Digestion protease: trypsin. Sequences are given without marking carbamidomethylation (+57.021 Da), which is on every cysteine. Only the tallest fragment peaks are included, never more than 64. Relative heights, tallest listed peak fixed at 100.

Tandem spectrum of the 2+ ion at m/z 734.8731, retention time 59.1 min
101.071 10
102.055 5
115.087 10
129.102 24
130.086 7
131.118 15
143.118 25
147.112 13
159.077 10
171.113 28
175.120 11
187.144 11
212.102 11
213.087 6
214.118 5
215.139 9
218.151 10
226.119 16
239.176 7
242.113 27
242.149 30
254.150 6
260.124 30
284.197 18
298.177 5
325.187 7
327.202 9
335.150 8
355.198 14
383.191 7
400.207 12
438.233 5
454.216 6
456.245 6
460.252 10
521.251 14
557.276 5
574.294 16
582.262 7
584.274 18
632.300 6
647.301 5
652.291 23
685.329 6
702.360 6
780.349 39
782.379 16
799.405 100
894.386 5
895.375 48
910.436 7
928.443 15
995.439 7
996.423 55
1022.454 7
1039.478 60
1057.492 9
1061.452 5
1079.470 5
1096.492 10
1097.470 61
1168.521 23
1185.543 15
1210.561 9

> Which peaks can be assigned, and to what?
y7 = 799.405, y9-H2O = 1039.478, internal LQ = 242.149, b2 = 171.113, a2 = 143.118, y1-H2O = 129.102, y10-NH3 = 1168.521, b3 = 284.197, y10-H2O^2+ = 584.274, y5 = 574.294, internal PQ = 226.119, y7-NH3 = 782.379, y10 = 1185.543, y8 = 928.443, y1 = 147.112, y7^2+ = 400.207, y2 = 218.151, Q immonium = 101.071, y4 = 460.252, y9 = 1057.492, y8-H2O = 910.436, y1-NH3 = 130.086, internal PQNNQ = 582.262, y6 = 702.360, y6-NH3 = 685.329, E immonium = 102.055

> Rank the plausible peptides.
GLLQT(fo)EPQNNQAK [0.90]

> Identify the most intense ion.
Ion: y7. m/z: 799.405. Corresponds to the last 7 residues (PQNNQAK), charge 1+.

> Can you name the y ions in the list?
y1, y2, y4, y5, y6, y7, y8, y9 and y10.

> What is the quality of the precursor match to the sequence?
The theoretical m/z is 734.8732, which gives an error of -0.1 ppm.

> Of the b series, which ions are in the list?
b2 and b3.